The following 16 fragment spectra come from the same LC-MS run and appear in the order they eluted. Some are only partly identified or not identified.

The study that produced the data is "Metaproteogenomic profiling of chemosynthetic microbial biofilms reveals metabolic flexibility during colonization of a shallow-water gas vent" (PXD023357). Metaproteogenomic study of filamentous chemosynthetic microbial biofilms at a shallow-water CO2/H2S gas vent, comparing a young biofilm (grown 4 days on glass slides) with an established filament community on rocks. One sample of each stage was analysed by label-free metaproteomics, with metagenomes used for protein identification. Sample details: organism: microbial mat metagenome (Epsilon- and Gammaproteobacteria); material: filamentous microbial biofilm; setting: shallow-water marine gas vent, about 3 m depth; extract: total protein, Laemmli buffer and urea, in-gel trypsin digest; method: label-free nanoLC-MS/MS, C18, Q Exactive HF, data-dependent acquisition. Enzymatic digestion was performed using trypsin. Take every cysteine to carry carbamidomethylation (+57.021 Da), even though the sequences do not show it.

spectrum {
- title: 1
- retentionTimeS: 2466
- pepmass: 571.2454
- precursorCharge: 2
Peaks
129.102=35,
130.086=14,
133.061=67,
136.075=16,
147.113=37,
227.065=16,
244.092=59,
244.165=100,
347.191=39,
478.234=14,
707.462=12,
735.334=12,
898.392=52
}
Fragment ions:
y1-H2O 129.10
y1-NH3 130.09
Imm-Y 136.08
y1 147.11
b2-NH3 227.07
b2 244.09
y3 347.19
y4 478.23
y6 735.33
y7 898.39
Peptide call: DQYEQMAEK (95%)

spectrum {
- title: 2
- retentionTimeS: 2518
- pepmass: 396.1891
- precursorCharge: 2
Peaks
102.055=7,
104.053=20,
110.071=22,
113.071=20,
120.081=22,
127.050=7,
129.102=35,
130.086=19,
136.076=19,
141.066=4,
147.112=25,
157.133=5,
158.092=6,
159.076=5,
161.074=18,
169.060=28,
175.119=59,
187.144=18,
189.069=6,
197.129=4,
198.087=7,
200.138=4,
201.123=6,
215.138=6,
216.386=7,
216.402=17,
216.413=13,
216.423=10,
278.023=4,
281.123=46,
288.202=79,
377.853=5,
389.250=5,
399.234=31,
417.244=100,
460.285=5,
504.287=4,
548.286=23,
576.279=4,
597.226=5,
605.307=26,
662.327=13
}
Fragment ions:
a1 102.06
Imm-M 104.05
y1-NH3 158.09
a2 159.08
int. GM-CO 161.07
b2-H2O 169.06
y1 175.12
int. GM 189.07
y2 288.20
y3-H2O 399.23
y3 417.24
y4 548.29
y5 605.31
y6 662.33
Peptide call: EGGMELR (98%)

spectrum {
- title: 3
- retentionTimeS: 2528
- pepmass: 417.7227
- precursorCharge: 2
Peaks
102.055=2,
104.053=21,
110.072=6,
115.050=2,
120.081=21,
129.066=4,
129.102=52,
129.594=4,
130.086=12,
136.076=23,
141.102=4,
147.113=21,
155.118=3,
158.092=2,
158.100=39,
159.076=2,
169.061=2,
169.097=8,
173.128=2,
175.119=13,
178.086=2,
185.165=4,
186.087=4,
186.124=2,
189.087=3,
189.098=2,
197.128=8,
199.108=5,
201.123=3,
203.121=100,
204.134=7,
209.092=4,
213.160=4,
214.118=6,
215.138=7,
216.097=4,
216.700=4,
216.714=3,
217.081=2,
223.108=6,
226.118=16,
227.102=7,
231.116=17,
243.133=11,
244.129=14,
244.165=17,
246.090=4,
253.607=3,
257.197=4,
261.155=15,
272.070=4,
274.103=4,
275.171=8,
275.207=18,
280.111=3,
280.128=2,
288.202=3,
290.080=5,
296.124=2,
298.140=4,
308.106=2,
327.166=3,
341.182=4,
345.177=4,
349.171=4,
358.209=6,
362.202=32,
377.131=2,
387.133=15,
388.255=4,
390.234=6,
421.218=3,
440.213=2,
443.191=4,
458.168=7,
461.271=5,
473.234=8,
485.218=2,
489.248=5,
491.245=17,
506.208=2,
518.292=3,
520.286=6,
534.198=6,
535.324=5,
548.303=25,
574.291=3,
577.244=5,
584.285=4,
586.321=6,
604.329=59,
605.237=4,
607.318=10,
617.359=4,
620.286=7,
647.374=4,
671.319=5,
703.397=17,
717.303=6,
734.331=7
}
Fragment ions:
Imm-E 102.06
Imm-M 104.05
y1-H2O 129.10
y1-NH3 130.09
y1 147.11
a2 203.12
b2 231.12
y2-NH3 244.13
y2 261.16
y3-NH3 345.18
y3 362.20
y4-H2O 473.23
y4 491.25
b5 574.29
y5-H2O 586.32
y5 604.33
y6 703.40
Peptide call: MVLETNK (95%)

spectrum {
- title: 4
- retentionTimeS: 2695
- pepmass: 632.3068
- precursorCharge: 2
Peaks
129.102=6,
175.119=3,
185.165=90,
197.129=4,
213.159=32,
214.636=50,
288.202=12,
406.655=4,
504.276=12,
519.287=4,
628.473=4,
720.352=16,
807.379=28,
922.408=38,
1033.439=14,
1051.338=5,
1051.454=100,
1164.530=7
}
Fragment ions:
y1 175.12
a2 185.17
b2 213.16
y2 288.20
y4 504.28
y6 720.35
y7 807.38
y8 922.41
y9-H2O 1033.44
y9 1051.45
y10 1164.53
Peptide call: VIEDSSESEIR (99%)

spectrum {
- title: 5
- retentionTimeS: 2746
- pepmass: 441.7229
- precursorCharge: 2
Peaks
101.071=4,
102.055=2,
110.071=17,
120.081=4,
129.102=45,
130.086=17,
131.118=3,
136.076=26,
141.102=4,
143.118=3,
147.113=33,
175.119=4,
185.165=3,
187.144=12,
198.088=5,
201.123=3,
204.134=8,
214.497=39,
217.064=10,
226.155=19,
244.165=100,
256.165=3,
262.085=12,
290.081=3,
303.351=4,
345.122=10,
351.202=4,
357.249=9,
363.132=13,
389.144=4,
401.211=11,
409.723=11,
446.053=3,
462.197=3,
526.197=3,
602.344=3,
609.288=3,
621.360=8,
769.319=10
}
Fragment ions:
y1-H2O 129.10
y1-NH3 130.09
Imm-Y 136.08
y1 147.11
b2-CH4SO 198.09
y2-H2O 226.16
y2 244.17
b2 262.09
b3-H2O 345.12
y3 357.25
b3 363.13
precursor-CH4SO++ 409.72
b4-CH4SO 462.20
b4 526.20
y5 621.36
Peptide call: M[Oxidation]NTYIPK (85%)

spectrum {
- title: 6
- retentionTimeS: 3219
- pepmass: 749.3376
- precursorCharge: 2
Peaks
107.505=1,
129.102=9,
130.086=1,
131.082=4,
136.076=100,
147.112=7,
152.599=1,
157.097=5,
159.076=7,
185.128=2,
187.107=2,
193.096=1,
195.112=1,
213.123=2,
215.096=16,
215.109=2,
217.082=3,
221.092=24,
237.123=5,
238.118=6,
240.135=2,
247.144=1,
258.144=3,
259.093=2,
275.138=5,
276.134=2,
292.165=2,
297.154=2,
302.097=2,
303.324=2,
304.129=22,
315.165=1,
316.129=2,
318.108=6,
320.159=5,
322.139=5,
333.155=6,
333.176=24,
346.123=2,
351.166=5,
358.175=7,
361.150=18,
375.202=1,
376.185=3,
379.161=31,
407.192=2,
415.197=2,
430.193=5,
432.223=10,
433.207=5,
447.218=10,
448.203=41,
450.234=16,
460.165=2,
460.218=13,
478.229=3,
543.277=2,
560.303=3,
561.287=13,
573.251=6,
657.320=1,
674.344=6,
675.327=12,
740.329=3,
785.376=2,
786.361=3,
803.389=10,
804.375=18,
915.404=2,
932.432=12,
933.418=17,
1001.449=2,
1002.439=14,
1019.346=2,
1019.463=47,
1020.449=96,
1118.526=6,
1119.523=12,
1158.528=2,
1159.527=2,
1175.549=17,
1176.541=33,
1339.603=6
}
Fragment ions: none
Peptide call: not identified

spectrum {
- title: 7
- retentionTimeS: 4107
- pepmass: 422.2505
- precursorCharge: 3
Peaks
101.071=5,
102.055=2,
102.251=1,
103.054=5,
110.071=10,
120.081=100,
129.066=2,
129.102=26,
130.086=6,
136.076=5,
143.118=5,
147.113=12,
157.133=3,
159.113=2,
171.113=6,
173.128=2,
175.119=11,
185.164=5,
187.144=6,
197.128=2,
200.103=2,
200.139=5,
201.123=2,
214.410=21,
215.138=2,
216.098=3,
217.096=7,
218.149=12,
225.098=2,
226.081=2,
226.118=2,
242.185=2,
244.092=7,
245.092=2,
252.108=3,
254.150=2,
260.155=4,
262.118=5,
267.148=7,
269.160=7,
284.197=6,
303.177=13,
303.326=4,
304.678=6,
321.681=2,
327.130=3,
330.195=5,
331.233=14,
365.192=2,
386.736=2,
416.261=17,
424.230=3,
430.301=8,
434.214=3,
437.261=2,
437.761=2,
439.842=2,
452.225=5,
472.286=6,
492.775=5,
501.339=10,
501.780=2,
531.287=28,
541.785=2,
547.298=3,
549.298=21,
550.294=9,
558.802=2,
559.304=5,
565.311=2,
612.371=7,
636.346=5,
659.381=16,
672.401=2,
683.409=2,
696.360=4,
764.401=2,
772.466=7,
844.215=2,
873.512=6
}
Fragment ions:
Imm-Q 101.07
Imm-H 110.07
y1-H2O 129.10
y1-NH3 130.09
y1 147.11
a2 200.14
y2-NH3 201.12
y2 218.15
y3 331.23
b3 365.19
y4 430.30
y5 501.34
b5-H2O 547.30
b5 565.31
y6-NH3 612.37
b6 636.35
y7-NH3 683.41
b7 764.40
Peptide call: INHTVAQAVLAK (99%)

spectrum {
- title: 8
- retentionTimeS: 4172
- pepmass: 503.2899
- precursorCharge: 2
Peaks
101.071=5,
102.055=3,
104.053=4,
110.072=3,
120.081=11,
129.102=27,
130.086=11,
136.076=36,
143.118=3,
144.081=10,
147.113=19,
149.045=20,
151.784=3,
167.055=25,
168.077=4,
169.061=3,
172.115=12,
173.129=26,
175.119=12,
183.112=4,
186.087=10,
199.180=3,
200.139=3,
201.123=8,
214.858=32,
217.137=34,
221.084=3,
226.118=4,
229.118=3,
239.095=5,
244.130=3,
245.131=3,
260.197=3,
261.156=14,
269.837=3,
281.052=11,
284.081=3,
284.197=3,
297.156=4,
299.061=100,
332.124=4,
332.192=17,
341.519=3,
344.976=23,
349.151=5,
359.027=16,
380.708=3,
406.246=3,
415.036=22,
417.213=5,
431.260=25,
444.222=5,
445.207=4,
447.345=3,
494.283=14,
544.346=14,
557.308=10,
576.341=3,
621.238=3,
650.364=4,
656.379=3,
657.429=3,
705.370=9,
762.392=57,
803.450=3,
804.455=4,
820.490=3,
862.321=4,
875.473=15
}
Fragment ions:
a1 101.07
y1-H2O 129.10
y1-NH3 130.09
Imm-Y 136.08
y1 147.11
b2-H2O 168.08
b2-NH3 169.06
b2 186.09
y2-NH3 244.13
y2 261.16
int. IVA 284.20
b3-NH3 332.12
y3 332.19
b3 349.15
y4 431.26
b4-H2O 444.22
b4-NH3 445.21
precursor-H2O++ 494.28
y5 544.35
b5-H2O 557.31
b6-H2O 656.38
y6 657.43
y7 820.49
Peptide call: QGYLIVANK (99%)

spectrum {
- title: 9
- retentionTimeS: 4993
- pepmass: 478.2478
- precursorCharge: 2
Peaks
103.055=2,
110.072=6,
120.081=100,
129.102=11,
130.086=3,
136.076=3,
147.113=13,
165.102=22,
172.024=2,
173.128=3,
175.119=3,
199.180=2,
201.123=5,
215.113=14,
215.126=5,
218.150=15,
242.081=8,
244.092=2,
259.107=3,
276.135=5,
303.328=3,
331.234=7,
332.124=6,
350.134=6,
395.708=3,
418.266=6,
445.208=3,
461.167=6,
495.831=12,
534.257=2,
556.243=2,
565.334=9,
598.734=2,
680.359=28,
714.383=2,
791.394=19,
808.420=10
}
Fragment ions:
Imm-F 120.08
y1-H2O 129.10
y1-NH3 130.09
y1 147.11
y2-NH3 201.12
y2 218.15
int. QD 244.09
b2-NH3 259.11
b2 276.14
y3 331.23
int. DFS-H2O 332.12
int. DFS 350.13
y7-H2O++ 395.71
y4 418.27
y5 565.33
y6 680.36
y7-NH3 791.39
y7 808.42
Peptide call: FQDFSLAK (99%)

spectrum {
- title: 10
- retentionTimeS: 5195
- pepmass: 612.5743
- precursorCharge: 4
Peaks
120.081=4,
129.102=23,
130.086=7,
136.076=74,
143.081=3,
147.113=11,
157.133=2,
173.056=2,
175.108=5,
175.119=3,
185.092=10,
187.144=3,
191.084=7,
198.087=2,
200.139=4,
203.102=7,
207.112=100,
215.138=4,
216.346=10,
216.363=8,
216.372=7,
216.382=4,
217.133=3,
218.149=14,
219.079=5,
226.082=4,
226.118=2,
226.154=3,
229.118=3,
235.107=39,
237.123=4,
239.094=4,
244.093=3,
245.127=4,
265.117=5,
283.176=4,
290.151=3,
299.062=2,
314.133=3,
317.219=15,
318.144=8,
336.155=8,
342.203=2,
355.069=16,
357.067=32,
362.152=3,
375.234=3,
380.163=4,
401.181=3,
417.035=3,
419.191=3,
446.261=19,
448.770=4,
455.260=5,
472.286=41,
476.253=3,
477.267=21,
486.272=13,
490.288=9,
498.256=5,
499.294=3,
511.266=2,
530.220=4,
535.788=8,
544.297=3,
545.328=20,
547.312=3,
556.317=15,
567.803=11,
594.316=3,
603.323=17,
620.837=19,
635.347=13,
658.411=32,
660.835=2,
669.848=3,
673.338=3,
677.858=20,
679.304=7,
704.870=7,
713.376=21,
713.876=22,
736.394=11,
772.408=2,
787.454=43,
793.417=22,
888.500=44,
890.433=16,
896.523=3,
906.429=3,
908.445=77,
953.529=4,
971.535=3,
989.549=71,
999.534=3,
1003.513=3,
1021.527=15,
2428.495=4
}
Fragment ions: none
Peptide call: no confident match

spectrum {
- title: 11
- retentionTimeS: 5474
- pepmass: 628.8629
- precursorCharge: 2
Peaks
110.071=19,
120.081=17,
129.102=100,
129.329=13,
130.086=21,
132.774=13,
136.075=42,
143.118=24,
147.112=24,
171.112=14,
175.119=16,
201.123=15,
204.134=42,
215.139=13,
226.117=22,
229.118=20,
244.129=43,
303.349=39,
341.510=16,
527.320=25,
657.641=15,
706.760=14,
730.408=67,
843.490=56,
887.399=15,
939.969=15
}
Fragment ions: none
Peptide call: no reliable match

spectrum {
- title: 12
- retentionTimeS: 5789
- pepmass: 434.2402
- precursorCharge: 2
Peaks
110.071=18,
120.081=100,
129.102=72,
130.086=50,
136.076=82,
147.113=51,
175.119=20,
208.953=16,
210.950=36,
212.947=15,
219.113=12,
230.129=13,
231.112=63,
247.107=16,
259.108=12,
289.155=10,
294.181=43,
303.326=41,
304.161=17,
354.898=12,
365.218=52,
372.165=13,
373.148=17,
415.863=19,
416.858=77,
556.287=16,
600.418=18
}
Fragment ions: none
Peptide call: unknown

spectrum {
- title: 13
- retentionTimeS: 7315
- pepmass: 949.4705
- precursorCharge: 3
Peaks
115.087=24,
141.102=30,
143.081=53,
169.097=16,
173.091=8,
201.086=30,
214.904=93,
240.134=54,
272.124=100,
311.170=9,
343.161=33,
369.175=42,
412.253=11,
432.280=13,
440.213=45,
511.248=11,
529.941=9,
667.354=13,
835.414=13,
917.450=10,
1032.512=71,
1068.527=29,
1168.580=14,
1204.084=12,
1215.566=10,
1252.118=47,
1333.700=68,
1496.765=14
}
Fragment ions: none
Peptide call: no peptide assigned

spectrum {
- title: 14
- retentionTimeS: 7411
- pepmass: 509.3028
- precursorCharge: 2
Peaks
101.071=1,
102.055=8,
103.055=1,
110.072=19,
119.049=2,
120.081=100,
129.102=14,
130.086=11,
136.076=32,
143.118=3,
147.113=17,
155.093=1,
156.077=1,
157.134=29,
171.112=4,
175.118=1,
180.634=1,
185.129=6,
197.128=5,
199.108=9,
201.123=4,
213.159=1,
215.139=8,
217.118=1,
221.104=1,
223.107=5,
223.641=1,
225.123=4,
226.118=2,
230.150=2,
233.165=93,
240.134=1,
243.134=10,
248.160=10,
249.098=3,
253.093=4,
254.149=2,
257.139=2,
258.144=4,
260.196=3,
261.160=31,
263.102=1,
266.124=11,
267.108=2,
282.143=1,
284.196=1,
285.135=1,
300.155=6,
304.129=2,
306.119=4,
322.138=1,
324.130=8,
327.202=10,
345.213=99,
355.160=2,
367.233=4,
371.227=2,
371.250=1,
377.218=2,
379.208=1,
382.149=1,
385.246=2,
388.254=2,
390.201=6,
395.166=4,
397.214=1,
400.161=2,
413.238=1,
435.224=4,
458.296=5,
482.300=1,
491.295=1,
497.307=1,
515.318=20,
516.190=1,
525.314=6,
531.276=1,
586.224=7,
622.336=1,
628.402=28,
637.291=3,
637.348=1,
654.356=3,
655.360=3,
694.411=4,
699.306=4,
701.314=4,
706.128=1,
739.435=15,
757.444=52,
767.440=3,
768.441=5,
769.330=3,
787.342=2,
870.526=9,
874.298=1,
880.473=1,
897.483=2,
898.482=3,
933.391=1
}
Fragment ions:
Imm-E 102.06
Imm-F 120.08
y1-H2O 129.10
y1-NH3 130.09
int. LG-CO 143.12
y1 147.11
int. LG 171.11
int. PT 199.11
int. LE-CO 215.14
int. LE-H2O 225.12
y2-H2O 230.15
a2 233.17
int. LE 243.13
y2 248.16
b2 261.16
int. ELG-H2O 282.14
int. LGL 284.20
int. ELG 300.16
y3-H2O 327.20
y3 345.21
b3 390.20
int. LELG 413.24
y4 458.30
y5-H2O 497.31
y5 515.32
y6 628.40
y7-H2O 739.44
y7 757.44
y8 870.53
Peptide call: FLELGLPTK (99%)

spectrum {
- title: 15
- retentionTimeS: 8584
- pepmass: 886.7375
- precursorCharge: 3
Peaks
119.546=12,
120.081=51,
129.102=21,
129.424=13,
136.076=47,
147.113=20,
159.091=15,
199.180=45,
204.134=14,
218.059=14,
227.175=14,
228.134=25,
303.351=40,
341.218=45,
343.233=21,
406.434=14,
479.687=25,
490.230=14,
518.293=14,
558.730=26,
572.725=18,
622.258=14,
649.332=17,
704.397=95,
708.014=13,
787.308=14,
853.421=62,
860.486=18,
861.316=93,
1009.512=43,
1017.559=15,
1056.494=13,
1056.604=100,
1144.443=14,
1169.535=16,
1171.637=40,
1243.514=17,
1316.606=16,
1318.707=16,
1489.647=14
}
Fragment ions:
Imm-F 120.08
y1-H2O 129.10
y1 147.11
Imm-W 159.09
b8++ 479.69
y5 518.29
b9++ 572.73
b10++ 622.26
y6 649.33
y8 853.42
b7 861.32
y10 1009.51
b9 1144.44
y11 1169.54
b10 1243.51
y12 1316.61
b12 1489.65
Peptide call: RCDADENPWVVFCGVGFMGQSVK (99%)

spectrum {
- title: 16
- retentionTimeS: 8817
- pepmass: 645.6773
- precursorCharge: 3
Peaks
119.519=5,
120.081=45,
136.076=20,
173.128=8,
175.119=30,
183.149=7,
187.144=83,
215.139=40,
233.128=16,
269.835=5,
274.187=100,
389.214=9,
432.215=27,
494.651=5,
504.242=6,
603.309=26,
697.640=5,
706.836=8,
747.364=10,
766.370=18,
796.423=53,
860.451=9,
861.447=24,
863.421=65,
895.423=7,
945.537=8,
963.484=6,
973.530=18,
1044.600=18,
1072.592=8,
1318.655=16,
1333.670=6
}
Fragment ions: none
Peptide call: not identified